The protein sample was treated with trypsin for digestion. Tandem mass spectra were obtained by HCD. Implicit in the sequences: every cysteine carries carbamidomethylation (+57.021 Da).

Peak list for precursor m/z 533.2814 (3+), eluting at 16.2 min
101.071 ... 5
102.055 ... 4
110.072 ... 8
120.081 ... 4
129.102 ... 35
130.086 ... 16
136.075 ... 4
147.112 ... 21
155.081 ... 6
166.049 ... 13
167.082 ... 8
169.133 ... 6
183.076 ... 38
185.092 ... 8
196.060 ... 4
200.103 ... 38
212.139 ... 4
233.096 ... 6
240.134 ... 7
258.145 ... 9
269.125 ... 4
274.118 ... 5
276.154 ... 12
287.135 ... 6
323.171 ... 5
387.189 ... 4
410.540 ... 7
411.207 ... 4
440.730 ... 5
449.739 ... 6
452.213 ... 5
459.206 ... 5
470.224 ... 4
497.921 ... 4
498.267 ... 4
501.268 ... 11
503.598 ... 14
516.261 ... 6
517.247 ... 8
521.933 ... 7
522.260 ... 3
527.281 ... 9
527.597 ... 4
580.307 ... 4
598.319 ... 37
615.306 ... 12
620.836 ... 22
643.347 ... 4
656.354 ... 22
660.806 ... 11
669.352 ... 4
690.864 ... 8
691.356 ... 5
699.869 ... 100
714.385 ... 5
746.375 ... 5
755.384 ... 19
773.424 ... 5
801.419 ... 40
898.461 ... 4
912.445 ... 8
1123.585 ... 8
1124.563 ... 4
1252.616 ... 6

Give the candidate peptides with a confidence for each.
AQSAGTVRSAAPPQEK
How sure: 99%

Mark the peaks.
[(101.071, "Imm-Q"), (102.055, "Imm-E"), (129.102, "y1-H2O"), (130.086, "y1-NH3"), (147.112, "y1"), (183.076, "b2-NH3"), (200.103, "b2"), (240.134, "internal AAP"), (258.145, "y2-H2O"), (269.125, "b3-H2O"), (276.154, "y2"), (287.135, "b3"), (323.171, "internal PPQ"), (387.189, "y3-NH3"), (452.213, "internal PPQE"), (501.268, "y4"), (527.281, "precursor-H2O+++"), (580.307, "y5-H2O"), (598.319, "y5"), (615.306, "b7"), (620.836, "y12++"), (656.354, "y13++"), (669.352, "y6"), (690.864, "y14-H2O++"), (691.356, "y14-NH3++"), (699.869, "y14++"), (755.384, "y15-NH3++"), (912.445, "b10-NH3")]

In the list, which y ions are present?
y1, y2, y4, y5, y6, y12, y13 and y14.

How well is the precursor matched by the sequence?
Calc. m/z 533.2813, error +0.2 ppm.

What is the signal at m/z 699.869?
The peak at m/z 699.869 comes from y14++, that is, the last 14 residues (SAGTVRSAAPPQEK), charge 2+.